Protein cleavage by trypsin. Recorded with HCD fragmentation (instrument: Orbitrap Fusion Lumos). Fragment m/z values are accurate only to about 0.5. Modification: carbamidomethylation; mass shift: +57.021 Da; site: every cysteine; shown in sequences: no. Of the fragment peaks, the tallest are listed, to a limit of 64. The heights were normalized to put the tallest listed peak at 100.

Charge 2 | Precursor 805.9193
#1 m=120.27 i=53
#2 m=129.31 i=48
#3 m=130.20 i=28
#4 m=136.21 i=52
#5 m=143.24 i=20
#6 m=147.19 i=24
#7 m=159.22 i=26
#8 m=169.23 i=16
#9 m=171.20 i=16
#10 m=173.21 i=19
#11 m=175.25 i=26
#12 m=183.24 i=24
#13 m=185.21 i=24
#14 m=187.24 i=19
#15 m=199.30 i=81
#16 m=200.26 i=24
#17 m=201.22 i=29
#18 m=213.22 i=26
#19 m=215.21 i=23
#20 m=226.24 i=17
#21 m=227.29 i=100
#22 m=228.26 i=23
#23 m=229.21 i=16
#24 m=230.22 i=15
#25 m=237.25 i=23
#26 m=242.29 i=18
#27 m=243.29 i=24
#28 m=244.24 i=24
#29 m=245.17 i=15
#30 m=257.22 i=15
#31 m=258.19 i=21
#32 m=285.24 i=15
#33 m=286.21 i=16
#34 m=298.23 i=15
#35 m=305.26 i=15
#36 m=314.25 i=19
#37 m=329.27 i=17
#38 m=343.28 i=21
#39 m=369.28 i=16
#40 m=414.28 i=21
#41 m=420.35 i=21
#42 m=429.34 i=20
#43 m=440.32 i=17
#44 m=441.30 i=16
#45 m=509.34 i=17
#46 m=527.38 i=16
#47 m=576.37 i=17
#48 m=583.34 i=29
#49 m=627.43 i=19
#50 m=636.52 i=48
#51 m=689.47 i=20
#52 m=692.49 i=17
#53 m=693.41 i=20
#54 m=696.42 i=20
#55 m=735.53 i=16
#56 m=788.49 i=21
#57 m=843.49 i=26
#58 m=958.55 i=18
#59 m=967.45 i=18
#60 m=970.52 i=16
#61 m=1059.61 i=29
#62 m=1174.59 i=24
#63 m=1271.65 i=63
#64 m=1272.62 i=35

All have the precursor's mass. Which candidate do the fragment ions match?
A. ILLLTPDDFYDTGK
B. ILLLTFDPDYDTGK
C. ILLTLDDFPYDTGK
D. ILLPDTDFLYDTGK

D
In terms of matched b and y ions, the counts are 8 for A, 8 for B, 10 for C and 13 for D.

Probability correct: 99%
Labelled peaks:
147.19,y1+ +K
305.26,y3+ +TG
420.35,y4+ +D
583.34,y5+ +Y
696.42,y6+ +L
843.49,y7+ +F
958.55,y8+ +D
1059.61,y9+ +T
1174.59,y10+ +D
1271.65,y11+ +P
636.52,y11++
227.29,b2+ +IL
129.31,y1-H2O+
199.30,a2+
120.27,Imm-F
136.21,Imm-Y
1272.62,y11+ 13C